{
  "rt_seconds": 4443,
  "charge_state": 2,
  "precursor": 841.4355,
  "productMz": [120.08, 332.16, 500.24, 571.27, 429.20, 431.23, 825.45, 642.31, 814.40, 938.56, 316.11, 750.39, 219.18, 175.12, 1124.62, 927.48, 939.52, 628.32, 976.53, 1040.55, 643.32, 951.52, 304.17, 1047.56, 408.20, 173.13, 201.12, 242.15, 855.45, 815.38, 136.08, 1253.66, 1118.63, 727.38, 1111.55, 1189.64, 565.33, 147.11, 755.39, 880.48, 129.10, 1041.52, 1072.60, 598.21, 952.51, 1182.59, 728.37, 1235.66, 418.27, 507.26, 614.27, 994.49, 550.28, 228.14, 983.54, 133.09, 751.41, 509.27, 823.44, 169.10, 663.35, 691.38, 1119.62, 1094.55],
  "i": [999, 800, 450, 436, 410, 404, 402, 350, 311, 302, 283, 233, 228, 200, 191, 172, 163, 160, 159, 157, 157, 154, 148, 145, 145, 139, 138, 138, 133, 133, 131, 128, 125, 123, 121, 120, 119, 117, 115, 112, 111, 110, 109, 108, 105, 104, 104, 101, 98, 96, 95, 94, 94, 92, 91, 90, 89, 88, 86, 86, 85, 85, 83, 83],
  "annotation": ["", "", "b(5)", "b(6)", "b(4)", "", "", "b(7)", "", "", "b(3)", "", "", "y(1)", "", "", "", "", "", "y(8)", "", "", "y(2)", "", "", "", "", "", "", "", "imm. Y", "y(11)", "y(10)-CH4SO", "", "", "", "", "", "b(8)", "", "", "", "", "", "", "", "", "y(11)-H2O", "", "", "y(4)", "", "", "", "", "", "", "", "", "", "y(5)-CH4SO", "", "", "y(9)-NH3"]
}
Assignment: [Formyl]-SAELAAALLSIYM[Oxidation]ER 0.90
Mods: formylation on the N-terminus and oxidation on M13
Formula: C73H120N18O25S
Theoretical neutral mass: 1680.8393 Da
Cleavages seen: 9 of 14
Precursor neutral mass: 1680.856 Da

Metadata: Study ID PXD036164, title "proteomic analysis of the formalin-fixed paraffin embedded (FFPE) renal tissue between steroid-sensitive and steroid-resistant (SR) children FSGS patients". This sample is of Homo sapiens origin. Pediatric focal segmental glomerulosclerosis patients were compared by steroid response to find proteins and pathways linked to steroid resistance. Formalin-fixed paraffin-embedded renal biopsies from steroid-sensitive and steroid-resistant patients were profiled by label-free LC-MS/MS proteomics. Digestion protease: trypsin. Instrument: Q Exactive HF, HCD.